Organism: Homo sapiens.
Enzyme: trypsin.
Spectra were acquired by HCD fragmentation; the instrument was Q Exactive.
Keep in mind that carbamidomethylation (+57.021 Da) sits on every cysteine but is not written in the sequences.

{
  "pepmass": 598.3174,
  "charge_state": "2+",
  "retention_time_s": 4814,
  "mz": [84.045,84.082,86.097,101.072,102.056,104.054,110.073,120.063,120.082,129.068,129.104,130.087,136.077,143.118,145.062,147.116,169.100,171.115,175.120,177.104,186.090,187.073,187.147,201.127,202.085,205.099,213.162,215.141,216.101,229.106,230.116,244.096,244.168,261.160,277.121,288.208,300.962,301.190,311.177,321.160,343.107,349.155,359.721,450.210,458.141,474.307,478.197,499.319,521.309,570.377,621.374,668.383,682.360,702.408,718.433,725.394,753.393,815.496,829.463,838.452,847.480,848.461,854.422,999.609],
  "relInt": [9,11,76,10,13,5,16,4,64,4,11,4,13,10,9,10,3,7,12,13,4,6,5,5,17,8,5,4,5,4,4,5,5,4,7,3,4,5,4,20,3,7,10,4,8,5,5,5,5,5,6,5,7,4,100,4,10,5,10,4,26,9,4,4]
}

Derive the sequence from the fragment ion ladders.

The precursor has m/z 598.3174 and charge 2+, which gives a neutral mass of 1194.620 Da.

From the C-terminus, the y series, with water plus one proton (19.018) as its origin:
y1 175.120: +156.102 = R
y2 288.208: +113.088 = L/I
y? 474.307: +186.099 = a gap that could be W, or S + V
y? 621.374: +147.067 = F
y? 718.433: +97.059 = P
y? 847.480: +129.047 = E
Intact peptide (MH+) less the final y ion: 348.15 = a stretch that the mass alone does not identify

b series, read from the N-terminus, beginning at a proton (1.007):
b2 145.062: +144.055 = a gap that could be G + S
b3 202.085: +57.023 = G
b4 349.155: +147.070 = F
b5 478.197: +129.042 = E

That gives <gap 144.055>GFEPF<gap 186.099>LR; these steps do not settle the rest. L = Leu or Ile.

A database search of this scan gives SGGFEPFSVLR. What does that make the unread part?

Gap 144.055 -> SG (144.053)
Gap 186.099 -> SV (186.100)
Whole peptide: calculated 1194.603 Da, measured 1194.620.

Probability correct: 99%
Fragment assignments: 84.045 is E-H2O immonium | 86.097 is L/I immonium | 102.056 is E immonium | 120.082 is F immonium | 145.062 is b_2 | 175.120 is y_1 | 177.104 is internal-GF-CO | 202.085 is b_3 | 205.099 is internal-GF | 213.162 is internal-VL | 277.121 is internal-FE | 288.208 is y_2 | 321.160 is a_4 | 349.155 is b_4 | 359.721 is y_6++ | 474.307 is y_4 | 478.197 is b_5 | 621.374 is y_5 | 718.433 is y_6 | 829.463 is y_7-H2O | 847.480 is y_7